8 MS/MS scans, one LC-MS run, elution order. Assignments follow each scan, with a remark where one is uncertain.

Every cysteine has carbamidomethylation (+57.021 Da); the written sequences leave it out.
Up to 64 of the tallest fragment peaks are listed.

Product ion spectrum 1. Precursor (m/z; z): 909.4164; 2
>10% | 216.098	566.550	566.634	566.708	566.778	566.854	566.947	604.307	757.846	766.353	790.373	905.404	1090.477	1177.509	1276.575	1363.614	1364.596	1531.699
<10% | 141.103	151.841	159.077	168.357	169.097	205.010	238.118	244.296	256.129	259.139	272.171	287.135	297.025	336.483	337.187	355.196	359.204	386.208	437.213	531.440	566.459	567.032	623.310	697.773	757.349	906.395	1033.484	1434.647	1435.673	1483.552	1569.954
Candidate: SAGAPASVSGQDADGSTSPR
How sure: firm
Assignments: int(AP-CO) (141.103) | b2+ (159.077) | int(AP) (169.097) | b3+ (216.098) | int(PAS-H2O) (238.118) | int(PAS) (256.129) | a4+ (259.139) | y2+ (272.171) | b4+ (287.135) | int(PASV) (355.196) | y3+ (359.204) | b6-H2O+ (437.213) | y6+ (604.307) | b8-H2O+ (623.310) | y16-H2O++ (757.349) | y16-NH3++ (757.846) | y16++ (766.353) | y8+ (790.373) | y9+ (905.404) | y11+ (1090.477) | y12+ (1177.509) | y13+ (1276.575) | y14+ (1363.614) | y15+ (1434.647) | y16+ (1531.699)

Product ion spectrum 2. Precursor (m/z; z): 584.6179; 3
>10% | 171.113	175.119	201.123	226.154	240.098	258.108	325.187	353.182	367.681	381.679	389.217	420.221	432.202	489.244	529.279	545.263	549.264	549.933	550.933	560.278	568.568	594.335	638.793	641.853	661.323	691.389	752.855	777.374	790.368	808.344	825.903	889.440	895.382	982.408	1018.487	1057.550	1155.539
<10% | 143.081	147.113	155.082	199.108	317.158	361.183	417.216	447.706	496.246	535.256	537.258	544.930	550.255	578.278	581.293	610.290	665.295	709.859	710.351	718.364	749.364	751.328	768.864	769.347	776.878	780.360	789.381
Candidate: TPGNNLHEVETAQGQ(deam)R
How sure: good
Assignments: a2+ (171.113) | y1+ (175.119) | b2+ (199.108) | y3+ (361.183) | b7++ (367.681) | b8++ (432.202) | y4+ (489.244) | b10-H2O++ (537.258) | y15+++ (550.933) | y5+ (560.278) | y10++ (578.278) | y6+ (661.323) | y14-NH3++ (768.864) | y14++ (777.374) | b15-H2O++ (780.360) | y7+ (790.368) | y15++ (825.903) | y8+ (889.440) | y9+ (1018.487) | y10+ (1155.539)

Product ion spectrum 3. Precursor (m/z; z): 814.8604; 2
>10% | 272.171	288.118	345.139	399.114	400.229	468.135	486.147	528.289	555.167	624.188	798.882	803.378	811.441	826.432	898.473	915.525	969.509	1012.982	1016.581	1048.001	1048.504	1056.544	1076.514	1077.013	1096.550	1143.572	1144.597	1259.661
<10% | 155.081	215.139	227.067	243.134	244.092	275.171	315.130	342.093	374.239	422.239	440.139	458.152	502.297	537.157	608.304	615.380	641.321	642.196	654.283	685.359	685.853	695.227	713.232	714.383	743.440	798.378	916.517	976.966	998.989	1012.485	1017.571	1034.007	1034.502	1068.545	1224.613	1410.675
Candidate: (pyro)-QDDGSSSASPSVQGAPR
How sure: firm
Assignments: b2+ (227.067) | y2+ (272.171) | b3+ (342.093) | b4+ (399.114) | y4+ (400.229) | a5+ (458.152) | b5-H2O+ (468.135) | b5+ (486.147) | y5+ (528.289) | b6-H2O+ (555.167) | b7-H2O+ (642.196) | b8-H2O+ (713.232) | y7+ (714.383) | y8+ (811.441) | y9+ (898.473) | y10+ (969.509) | y11+ (1056.544) | y12+ (1143.572)

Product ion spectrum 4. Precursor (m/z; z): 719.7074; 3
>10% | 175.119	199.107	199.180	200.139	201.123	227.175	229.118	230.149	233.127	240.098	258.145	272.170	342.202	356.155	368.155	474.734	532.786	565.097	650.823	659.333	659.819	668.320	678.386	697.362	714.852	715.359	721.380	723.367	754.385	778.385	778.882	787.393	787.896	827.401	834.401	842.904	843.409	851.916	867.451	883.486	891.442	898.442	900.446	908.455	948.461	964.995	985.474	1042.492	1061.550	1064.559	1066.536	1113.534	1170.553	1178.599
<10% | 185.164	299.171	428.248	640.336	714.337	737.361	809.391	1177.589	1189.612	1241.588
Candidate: DILLQ(deam)QQQQLGHGGPEAAPR
How sure: fair
Could also be: DILLQQ(deam)QQQLGHGGPEAAPR [speculative]
Localization is not certain.
Assignments for the leading candidate: y1+ (175.119) | int(IL-CO) (199.180) | a2+ (201.123) | int(IL) (227.175) | b2+ (229.118) | y2+ (272.170) | int(QLG) (299.171) | b3+ (342.202) | y10++ (474.734) | y6+ (640.336) | y13-NH3++ (650.823) | y13++ (659.333) | y7+ (697.362) | y14-NH3++ (714.852) | y14-NH3++ isotope (715.359) | y14++ (723.367) | y8-NH3+ (737.361) | y8+ (754.385) | y15-H2O++ (778.385) | y15-NH3++ (778.882) | y15++ (787.393) | y15++ isotope (787.896) | y16-H2O++ (842.904) | y16-NH3++ (843.409) | y16++ (851.916) | y9+ (891.442) | y17++ (908.455) | y10+ (948.461) | y18++ (964.995) | y11+ (1061.550) | y12+ (1189.612)

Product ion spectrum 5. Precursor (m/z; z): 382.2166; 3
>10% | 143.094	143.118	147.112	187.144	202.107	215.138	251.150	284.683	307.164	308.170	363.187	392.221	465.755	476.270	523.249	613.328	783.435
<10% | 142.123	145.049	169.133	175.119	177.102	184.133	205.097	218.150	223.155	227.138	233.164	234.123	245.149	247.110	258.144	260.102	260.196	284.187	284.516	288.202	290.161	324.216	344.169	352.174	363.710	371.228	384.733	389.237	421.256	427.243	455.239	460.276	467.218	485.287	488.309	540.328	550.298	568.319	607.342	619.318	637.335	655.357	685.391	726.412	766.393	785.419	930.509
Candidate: TLFGLHLSQ(deam)K
How sure: firm
Assignments: y1+ (147.112) | int(FG-CO) (177.102) | a2+ (187.144) | int(FG) (205.097) | b2+ (215.138) | int(LH-CO) (223.155) | int(LH) (251.150) | y2-H2O+ (258.144) | int(GLH) (308.170) | y3+ (363.187) | y6++ (363.710) | y7++ (392.221) | int(GLHL) (421.256) | int(FGLH) (455.239) | y8++ (465.755) | y4+ (476.270) | y5+ (613.328) | y6+ (726.412) | y7+ (783.435) | y8+ (930.509)

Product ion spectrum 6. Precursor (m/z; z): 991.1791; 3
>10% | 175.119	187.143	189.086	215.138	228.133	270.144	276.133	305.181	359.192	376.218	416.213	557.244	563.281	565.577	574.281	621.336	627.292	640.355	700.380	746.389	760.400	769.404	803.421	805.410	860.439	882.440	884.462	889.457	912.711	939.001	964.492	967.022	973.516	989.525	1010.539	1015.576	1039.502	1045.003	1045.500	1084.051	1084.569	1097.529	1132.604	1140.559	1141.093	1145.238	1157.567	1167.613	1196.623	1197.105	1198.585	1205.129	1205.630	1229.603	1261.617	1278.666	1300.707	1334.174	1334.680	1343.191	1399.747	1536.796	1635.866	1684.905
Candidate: TSVQFQNFSPTVVHPGDLQTQ(deam)LAVQTK
How sure: tentative
Could also be: TSVQFQNFSPTVVHPGDLQ(deam)TQLAVQTK [tentative]
Localization is not certain.
Assignments for the leading candidate: b2+ (189.086) | int(VQ) (228.133) | b3-H2O+ (270.144) | int(QF) (276.133) | y3-NH3+ (359.192) | y3+ (376.218) | b4+ (416.213) | b5+ (563.281) | y13++ (700.380) | y14-NH3++ (760.400) | y18++ (967.022) | y19++ (1010.539) | y21++ (1141.093) | y22-NH3++ (1196.623) | y22++ (1205.129) | y22++ isotope (1205.630) | y23++ (1278.666) | y24-NH3++ (1334.174) | y24-NH3++ isotope (1334.680) | y13+ (1399.747) | y14+ (1536.796) | y15+ (1635.866)

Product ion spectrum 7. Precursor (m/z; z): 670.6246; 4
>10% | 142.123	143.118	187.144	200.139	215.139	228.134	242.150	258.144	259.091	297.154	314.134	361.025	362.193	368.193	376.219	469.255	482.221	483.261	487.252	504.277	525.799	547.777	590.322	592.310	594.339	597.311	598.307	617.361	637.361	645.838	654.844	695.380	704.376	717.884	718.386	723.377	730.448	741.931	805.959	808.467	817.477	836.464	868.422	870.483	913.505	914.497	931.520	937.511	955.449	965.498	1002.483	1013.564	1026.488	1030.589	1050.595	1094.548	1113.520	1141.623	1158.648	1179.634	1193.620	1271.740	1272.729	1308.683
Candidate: LTPRPTAAELEEVLQVNSLIQTQK selected as M+1
How sure: good
Assignments: a2+ (187.144) | int(QV-CO) (200.139) | b2+ (215.139) | int(QV) (228.134) | int(LQ) (242.150) | y2-NH3+ (258.144) | int(EE) (259.091) | y3+ (376.219) | b9++ (469.255) | y4-NH3+ (487.252) | y4+ (504.277) | b10++ (525.799) | b11++ (590.322) | int(PRPTAA) (594.339) | y5+ (617.361) | b12-H2O++ (645.838) | b12++ (654.844) | b13++ (704.376) | y6+ (730.448) | b8+ (808.467) | y7+ (817.477) | y8-H2O+ (913.505) | y8-NH3+ (914.497) | y8+ (931.520) | b9+ (937.511) | y9-NH3+ (1013.564) | y9+ (1030.589) | b10+ (1050.595) | y10-NH3+ (1141.623) | y10+ (1158.648) | b11+ (1179.634) | y11+ (1271.740) | b12+ (1308.683)

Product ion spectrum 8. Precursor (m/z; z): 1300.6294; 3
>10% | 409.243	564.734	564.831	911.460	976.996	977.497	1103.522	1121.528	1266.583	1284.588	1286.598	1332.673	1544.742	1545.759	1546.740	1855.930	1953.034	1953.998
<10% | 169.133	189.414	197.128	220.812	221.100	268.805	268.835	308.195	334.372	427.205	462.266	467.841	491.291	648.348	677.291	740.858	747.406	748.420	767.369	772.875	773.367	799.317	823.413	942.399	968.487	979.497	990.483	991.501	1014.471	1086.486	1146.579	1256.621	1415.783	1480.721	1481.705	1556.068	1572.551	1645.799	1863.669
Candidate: (ac)-SNGLGPVMSGNTAYPVISCPPLTPDWGVQDVWSSLR
How sure: good
Assignments: int(PPL) (308.195) | int(PPLT) (409.243) | y4+ (462.266) | y5+ (648.348) | y6+ (747.406) | y13++ (772.875) | y14++ (823.413) | y17-NH3++ (968.487) | y17++ (976.996) | y17++ isotope (977.497) | y8+ (990.483) | y10+ (1146.579) | y11+ (1332.673) | y13+ (1544.742) | y14+ (1645.799) | y16+ (1855.930)

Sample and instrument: In terms of species, the sample is from Homo sapiens. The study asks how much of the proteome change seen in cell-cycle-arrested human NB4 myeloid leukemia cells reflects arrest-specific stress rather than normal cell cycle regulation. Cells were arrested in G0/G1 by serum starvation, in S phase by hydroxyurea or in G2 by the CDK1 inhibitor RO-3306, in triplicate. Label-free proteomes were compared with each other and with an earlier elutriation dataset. Sample conditions: strain: NB4; material: cells; medium: RPMI-1640; method: label-free nanoLC-MS/MS, Q Exactive, Top10 HCD. Cleavage enzyme: trypsin. These are HCD spectra.